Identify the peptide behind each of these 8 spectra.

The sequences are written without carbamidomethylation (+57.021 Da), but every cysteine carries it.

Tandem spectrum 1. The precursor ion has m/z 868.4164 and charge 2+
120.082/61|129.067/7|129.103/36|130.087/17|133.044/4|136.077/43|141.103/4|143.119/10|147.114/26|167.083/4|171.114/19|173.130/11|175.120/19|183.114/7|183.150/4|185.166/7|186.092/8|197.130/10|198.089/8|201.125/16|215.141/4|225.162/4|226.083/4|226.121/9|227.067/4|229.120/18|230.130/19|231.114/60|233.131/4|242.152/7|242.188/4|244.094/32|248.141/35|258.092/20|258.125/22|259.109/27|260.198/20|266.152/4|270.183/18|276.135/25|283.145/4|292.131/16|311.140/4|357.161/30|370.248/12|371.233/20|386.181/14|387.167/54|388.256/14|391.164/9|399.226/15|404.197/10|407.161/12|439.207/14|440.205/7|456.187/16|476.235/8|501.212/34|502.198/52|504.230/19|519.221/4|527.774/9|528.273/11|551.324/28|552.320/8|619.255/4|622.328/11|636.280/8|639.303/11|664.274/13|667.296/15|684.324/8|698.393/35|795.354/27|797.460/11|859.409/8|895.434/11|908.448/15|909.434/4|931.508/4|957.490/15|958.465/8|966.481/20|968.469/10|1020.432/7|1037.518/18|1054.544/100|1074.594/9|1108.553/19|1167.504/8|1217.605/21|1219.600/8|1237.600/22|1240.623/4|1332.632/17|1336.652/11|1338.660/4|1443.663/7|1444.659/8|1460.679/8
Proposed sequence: QFQDYPCVFYQIK
Posterior probability: 99%
Not ruled out: nothing close
Mods: only the fixed ones; Share of listed intensity explained: 65%
Peak labels: 120.082 (immonium F), 129.103 (y(1)-H2O), 130.087 (y(1)-NH3), 133.044 (immonium C(cam)), 136.077 (immonium Y), 147.114 (y(1)), 242.152 (int QI), 242.188 (y(2)-H2O), 244.094 (int QD), 248.141 (a(2)), 258.092 (int PC), 258.125 (b(2)-H2O), 259.109 (b(2)-NH3), 260.198 (y(2)), 276.135 (b(2)), 283.145 (int FY-CO), 292.131 (int YQ), 311.140 (int FY), 357.161 (int PCV), 370.248 (y(3)-H2O), 371.233 (y(3)-NH3), 386.181 (b(3)-H2O), 387.167 (b(3)-NH3), 388.256 (y(3)), 391.164 (int FQD), 404.197 (b(3)), 501.212 (b(4)-H2O), 502.198 (b(4)-NH3), 504.230 (int PCVF), 519.221 (b(4)), 527.774 (y(8)^2), 528.273 (y(8)^2 isotope), 551.324 (y(4)), 664.274 (b(5)-H2O), 667.296 (int PCVFY), 698.393 (y(5)), 795.354 (int PCVFYQ), 797.460 (y(6)), 859.409 (p-H2O^2), 957.490 (y(7)), 1020.432 (b(8)-H2O), 1037.518 (y(8)-NH3), 1054.544 (y(8)), 1167.504 (b(9)-H2O), 1217.605 (y(9)), 1332.632 (y(10)), 1443.663 (y(11)-NH3), 1444.659 (y(11)-NH3 isotope), 1460.679 (y(11))

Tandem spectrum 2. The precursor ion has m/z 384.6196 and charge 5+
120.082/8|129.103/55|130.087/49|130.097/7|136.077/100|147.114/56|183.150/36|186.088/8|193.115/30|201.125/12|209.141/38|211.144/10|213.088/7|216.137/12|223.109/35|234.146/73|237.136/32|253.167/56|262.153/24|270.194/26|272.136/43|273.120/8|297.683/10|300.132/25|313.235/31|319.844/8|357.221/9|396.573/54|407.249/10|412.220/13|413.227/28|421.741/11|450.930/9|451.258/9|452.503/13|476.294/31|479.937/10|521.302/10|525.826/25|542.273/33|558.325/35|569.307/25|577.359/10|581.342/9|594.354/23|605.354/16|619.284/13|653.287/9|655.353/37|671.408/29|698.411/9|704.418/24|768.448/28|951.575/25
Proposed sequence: IRDPSYHVTLRPHISK
Posterior probability: 99%
Not ruled out: nothing close
Mods: none; Share of listed intensity explained: 60%
Peak labels: 129.103 (y(1)-H2O), 130.087 (y(1)-NH3), 136.077 (immonium Y), 147.114 (y(1)), 193.115 (b(3)^2), 201.125 (int VT), 209.141 (int HV-CO), 213.088 (int DP), 216.137 (y(2)-H2O), 234.146 (y(2)), 237.136 (int HV), 253.167 (b(2)-NH3), 270.194 (b(2)), 272.136 (int RD), 357.221 (a(3)), 396.573 (y(10)^3), 450.930 (y(11)^3), 476.294 (y(8)^2), 479.937 (y(12)^3), 525.826 (y(9)^2), 569.307 (b(5)), 581.342 (y(5)), 594.354 (y(10)^2), 951.575 (y(8))

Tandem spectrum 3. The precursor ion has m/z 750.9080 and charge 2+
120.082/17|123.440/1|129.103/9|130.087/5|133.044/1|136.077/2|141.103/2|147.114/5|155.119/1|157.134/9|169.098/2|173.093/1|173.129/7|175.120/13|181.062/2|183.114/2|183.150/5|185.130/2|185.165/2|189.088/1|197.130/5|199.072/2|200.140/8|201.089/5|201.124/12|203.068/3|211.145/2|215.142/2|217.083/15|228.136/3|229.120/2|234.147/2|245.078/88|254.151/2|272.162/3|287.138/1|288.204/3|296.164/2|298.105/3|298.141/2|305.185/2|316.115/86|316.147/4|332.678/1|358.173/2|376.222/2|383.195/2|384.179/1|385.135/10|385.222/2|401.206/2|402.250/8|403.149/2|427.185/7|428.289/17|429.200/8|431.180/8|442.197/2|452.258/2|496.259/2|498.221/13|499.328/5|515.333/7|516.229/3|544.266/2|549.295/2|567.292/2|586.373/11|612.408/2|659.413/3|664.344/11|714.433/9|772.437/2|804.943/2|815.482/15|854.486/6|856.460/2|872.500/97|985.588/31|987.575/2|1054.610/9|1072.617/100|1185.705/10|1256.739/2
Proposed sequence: DEAISIGTQALNLR
Posterior probability: 99%
Not ruled out: nothing close
Mods: none; Share of listed intensity explained: 78%
Peak labels: 157.134 (int AI-CO), 173.093 (int EA-CO), 173.129 (int IS-CO), 175.120 (y(1)), 183.114 (int IS-H2O), 185.130 (int AI), 200.140 (int LN-CO), 201.089 (int EA), 201.124 (int IS), 217.083 (a(2)), 228.136 (int LN), 245.078 (b(2)), 254.151 (int AIS-H2O), 272.162 (int AIS), 287.138 (int GTQ), 288.204 (y(2)), 298.105 (b(3)-H2O), 316.115 (b(3)), 358.173 (int GTQA), 385.222 (y(3)-NH3), 401.206 (a(4)), 402.250 (y(3)), 429.200 (b(4)), 498.221 (b(5)-H2O), 515.333 (y(4)), 516.229 (b(5)), 586.373 (y(5)), 714.433 (y(6)), 815.482 (y(7)), 854.486 (y(8)-H2O), 872.500 (y(8)), 985.588 (y(9)), 1054.610 (y(10)-H2O), 1072.617 (y(10)), 1185.705 (y(11)), 1256.739 (y(12))

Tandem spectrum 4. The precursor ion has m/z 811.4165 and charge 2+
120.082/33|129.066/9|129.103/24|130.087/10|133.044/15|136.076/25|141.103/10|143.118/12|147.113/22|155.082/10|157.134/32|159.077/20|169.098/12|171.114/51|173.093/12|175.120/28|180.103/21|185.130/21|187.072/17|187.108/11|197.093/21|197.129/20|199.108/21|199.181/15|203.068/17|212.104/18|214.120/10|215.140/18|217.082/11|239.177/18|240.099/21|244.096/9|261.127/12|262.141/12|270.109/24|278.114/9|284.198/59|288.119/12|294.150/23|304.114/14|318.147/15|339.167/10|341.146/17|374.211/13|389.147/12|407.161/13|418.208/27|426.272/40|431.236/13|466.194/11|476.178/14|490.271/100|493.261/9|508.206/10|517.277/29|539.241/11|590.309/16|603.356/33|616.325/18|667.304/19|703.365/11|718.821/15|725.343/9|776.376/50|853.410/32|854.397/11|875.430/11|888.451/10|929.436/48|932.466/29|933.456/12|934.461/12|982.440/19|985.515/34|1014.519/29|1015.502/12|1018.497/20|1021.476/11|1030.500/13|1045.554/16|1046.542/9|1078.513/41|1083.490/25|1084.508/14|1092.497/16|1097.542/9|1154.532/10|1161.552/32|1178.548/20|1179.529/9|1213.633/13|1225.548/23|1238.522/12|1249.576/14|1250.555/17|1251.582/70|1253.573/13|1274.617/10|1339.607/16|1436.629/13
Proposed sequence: VAIIM(ox)GSDTDLPVM(ox)K
Posterior probability: 99%
Not ruled out: nothing close
Mods: oxidation on M5 and oxidation on M14; Share of listed intensity explained: 29%
Peak labels: 129.103 (y(1)-H2O), 130.087 (y(1)-NH3), 143.118 (a(2)), 147.113 (y(1)), 171.114 (b(2)), 284.198 (b(3)), 294.150 (y(2)), 304.114 (int SDT), 318.147 (int IM(ox)G), 374.211 (int IIM(ox)), 426.272 (y(4)-CH4SO), 431.236 (int IIM(ox)G), 490.271 (y(4)), 603.356 (y(5)), 934.461 (y(8)), 1014.519 (y(10)-CH4SO), 1078.513 (y(10)), 1161.552 (y(11)-CH4SO), 1225.548 (y(11))

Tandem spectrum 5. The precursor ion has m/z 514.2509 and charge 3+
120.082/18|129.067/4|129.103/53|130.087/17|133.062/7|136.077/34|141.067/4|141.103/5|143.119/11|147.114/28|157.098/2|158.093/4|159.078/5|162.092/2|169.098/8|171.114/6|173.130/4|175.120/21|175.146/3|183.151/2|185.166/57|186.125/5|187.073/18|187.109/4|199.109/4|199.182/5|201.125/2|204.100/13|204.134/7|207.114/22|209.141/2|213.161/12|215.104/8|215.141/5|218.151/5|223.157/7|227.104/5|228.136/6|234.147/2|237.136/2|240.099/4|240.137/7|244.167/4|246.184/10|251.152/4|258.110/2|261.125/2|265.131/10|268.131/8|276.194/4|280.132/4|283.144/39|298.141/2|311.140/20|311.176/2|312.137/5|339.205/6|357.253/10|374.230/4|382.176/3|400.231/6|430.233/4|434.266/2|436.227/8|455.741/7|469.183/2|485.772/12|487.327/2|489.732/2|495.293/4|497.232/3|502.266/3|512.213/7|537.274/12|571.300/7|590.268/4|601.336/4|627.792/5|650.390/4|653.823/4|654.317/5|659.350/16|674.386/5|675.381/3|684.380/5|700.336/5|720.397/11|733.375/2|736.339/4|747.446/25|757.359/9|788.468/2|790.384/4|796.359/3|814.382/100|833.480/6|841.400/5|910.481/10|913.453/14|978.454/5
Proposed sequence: SFAEKHYEDLSSK
Posterior probability: 99%
Not ruled out: nothing close
Mods: none; Share of listed intensity explained: 21%
Peak labels: 120.082 (immonium F), 129.103 (y(1)-H2O), 130.087 (y(1)-NH3), 136.077 (immonium Y), 147.114 (y(1)), 207.114 (a(2)), 234.147 (y(2)), 434.266 (y(4)), 489.732 (y(8)^2), 653.823 (y(11)^2), 700.336 (b(6)), 841.400 (y(7)), 978.454 (y(8))

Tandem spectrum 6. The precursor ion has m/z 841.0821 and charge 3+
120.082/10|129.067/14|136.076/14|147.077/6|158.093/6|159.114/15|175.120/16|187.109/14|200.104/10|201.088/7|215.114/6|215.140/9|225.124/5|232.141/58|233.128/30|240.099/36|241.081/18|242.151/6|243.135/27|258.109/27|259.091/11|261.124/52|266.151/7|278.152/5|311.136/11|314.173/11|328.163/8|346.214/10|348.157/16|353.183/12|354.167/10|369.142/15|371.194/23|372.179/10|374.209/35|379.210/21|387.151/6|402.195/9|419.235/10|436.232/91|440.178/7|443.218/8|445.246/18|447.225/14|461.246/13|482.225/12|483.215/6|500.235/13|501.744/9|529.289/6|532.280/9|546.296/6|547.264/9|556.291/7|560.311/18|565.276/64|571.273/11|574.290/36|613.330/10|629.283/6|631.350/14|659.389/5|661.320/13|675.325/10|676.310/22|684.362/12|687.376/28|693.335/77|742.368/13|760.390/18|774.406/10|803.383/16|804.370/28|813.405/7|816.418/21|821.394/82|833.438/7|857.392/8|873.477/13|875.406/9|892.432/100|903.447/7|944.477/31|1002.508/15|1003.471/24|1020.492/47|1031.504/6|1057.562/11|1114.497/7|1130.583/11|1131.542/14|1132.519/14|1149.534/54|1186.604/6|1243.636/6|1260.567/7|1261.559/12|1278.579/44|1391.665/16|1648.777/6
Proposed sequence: VSPYIAELEQLEEQAQQEGFGR
Posterior probability: 99%
Not ruled out: nothing close
Mods: none; Share of listed intensity explained: 79%
Peak labels: 120.082 (immonium F), 136.076 (immonium Y), 158.093 (y(1)-NH3), 159.114 (a(2)), 175.120 (y(1)), 187.109 (b(2)), 200.104 (int QA), 201.088 (int AE), 215.114 (y(2)-NH3), 215.140 (int EL-CO), 225.124 (int EL-H2O), 232.141 (y(2)), 233.128 (int PY-CO), 240.099 (int EQ-H2O), 242.151 (int QL), 243.135 (int EL), 258.109 (int EQ), 261.124 (int PY), 266.151 (b(3)-H2O), 314.173 (int IAE), 328.163 (int QAQ), 348.157 (int SPY), 353.183 (int LEQ-H2O), 354.167 (int ELE-H2O), 369.142 (int EEQ-H2O), 371.194 (int LEQ), 372.179 (int ELE), 374.209 (int PYI), 379.210 (y(3)), 387.151 (int EEQ), 402.195 (y(7)-H2O^2), 436.232 (y(4)), 443.218 (int AELE), 445.246 (int PYIA), 447.225 (b(4)), 500.235 (int ELEQ), 501.744 (y(9)-H2O^2), 547.264 (y(5)-H2O), 560.311 (b(5)), 565.276 (y(5)), 574.290 (int PYIAE), 631.350 (b(6)), 675.325 (y(6)-H2O), 676.310 (y(6)-NH3), 687.376 (int PYIAEL), 693.335 (y(6)), 760.390 (b(7)), 803.383 (y(7)-H2O), 804.370 (y(7)-NH3), 821.394 (y(7)), 873.477 (b(8)), 875.406 (y(8)-NH3), 892.432 (y(8)), 1003.471 (y(9)-NH3), 1020.492 (y(9)), 1130.583 (b(10)), 1132.519 (y(10)-NH3), 1149.534 (y(10)), 1260.567 (y(11)-H2O), 1261.559 (y(11)-NH3), 1278.579 (y(11)), 1391.665 (y(12)), 1648.777 (y(14))

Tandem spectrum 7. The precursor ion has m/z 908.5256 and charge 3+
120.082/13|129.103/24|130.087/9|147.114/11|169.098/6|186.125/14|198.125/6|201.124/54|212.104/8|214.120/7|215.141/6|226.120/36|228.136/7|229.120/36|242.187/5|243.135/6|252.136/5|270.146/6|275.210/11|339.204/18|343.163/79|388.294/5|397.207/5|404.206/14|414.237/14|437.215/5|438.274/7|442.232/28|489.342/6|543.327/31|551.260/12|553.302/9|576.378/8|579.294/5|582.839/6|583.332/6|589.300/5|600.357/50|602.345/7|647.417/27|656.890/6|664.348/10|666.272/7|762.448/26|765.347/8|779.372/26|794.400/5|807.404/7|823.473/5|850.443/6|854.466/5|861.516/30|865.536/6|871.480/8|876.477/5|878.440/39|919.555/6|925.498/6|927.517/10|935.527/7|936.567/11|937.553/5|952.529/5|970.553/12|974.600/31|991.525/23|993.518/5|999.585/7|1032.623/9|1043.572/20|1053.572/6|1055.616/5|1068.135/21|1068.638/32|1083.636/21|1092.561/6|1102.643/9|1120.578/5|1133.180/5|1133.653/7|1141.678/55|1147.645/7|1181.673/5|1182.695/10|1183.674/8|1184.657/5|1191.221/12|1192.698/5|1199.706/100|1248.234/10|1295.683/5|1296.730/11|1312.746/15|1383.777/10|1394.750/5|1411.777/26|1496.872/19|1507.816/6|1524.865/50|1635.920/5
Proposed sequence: DLNVFANLRPATVLPQLVDASTLKK
Posterior probability: 99%
Not ruled out: nothing close
Mods: none; Share of listed intensity explained: 71%
Peak labels: 120.082 (immonium F), 129.103 (y(1)-H2O), 130.087 (y(1)-NH3), 147.114 (y(1)), 169.098 (int PA), 186.125 (int NV-CO), 198.125 (int PQ-CO), 201.124 (a(2)), 214.120 (int NV), 215.141 (int TL), 226.120 (int PQ), 228.136 (int LN), 229.120 (b(2)), 242.187 (int LK), 252.136 (int PAT-H2O), 270.146 (int PAT), 275.210 (y(2)), 339.204 (int LPQ), 343.163 (b(3)), 388.294 (y(3)), 414.237 (a(4)), 438.274 (int VLPQ), 442.232 (b(4)), 489.342 (y(4)), 543.327 (y(10)-NH3^2), 553.302 (int PQLVD), 576.378 (y(5)), 589.300 (b(5)), 600.357 (y(11)^2), 647.417 (y(6)), 656.890 (y(12)^2), 762.448 (y(7)), 861.516 (y(8)), 974.600 (y(9)), 1032.623 (y(19)^2), 1043.572 (b(9)), 1068.135 (y(20)^2), 1068.638 (y(20)^2 isotope), 1102.643 (y(10)), 1141.678 (y(21)^2), 1182.695 (y(11)-NH3), 1191.221 (y(22)^2), 1199.706 (y(11)), 1248.234 (y(23)^2), 1295.683 (b(12)-NH3), 1383.777 (a(13)), 1394.750 (b(13)-NH3), 1411.777 (b(13)), 1496.872 (a(14)), 1507.816 (b(14)-NH3), 1524.865 (b(14))

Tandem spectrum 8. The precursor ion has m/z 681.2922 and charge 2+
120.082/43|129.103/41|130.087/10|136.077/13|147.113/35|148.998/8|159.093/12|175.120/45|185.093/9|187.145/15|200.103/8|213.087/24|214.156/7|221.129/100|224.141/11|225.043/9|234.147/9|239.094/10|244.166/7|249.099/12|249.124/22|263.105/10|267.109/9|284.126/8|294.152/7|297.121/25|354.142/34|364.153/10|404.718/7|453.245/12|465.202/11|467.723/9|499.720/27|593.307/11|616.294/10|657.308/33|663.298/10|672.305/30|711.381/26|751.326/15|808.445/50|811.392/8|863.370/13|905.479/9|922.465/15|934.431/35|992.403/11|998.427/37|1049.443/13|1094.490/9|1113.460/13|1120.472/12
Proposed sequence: TFDPDEPEHM(ox)K
Posterior probability: 98%
Not ruled out: nothing close
Mods: oxidation on M10; Share of listed intensity explained: 44%
Peak labels: 120.082 (immonium F), 129.103 (y(1)-H2O), 130.087 (y(1)-NH3), 147.113 (y(1)), 221.129 (a(2)), 249.124 (b(2)), 294.152 (y(2)), 364.153 (b(3)), 467.723 (y(8)-CH4SO^2), 499.720 (y(8)^2), 593.307 (y(5)-CH4SO), 657.308 (y(5)), 934.431 (y(8)-CH4SO), 998.427 (y(8)), 1113.460 (y(9))

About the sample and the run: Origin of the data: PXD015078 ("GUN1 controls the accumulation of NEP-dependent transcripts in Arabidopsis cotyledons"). organism=Arabidopsis thaliana. The protein sample was treated with trypsin for digestion. Acquisition was done on Q Exactive.